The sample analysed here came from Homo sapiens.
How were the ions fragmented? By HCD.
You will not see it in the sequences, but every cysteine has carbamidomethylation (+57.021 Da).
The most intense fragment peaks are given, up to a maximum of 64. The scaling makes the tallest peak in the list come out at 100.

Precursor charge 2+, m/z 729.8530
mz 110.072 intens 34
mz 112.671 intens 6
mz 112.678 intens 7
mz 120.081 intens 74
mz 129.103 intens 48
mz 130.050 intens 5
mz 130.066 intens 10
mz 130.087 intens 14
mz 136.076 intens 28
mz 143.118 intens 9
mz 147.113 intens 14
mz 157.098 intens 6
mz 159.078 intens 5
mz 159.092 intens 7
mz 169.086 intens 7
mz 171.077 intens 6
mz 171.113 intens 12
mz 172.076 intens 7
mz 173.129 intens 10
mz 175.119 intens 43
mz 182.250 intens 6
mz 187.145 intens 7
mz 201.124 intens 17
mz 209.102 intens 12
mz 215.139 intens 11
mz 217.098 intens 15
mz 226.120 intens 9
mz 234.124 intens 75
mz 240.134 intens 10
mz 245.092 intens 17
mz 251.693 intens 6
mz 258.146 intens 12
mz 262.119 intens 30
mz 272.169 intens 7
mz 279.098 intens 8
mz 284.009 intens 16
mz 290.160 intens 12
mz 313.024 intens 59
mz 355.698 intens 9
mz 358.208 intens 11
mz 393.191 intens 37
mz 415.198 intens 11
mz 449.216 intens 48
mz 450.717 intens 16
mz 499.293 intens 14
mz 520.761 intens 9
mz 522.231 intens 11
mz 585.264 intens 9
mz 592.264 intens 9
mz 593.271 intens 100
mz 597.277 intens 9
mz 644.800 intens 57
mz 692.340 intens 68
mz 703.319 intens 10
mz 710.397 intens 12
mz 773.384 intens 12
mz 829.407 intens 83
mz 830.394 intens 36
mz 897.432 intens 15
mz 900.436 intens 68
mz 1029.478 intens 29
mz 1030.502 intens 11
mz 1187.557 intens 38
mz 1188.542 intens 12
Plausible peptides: {"GLTGTEAHVAESMR": 0.99}
PTMs: none
Molecular formula: C59H99N19O22S
Precursor error: -1.3 ppm
Share of listed intensity explained: 39%
Bond coverage: 9 of 13
Organism: Homo sapiens
Precursor neutral mass: 1457.691 Da
Explained peaks: 110.072 imm. H | 143.118 a2 | 159.078 internal-TG | 171.113 b2 | 175.119 y1 | 187.145 internal-LT-CO | 209.102 internal-AH | 215.139 internal-LT | 393.191 y3 | 450.717 y8++ | 522.231 y4 | 593.271 y5 | 644.800 y12++ | 692.340 y6 | 900.436 y8 | 1029.478 y9 | 1187.557 y11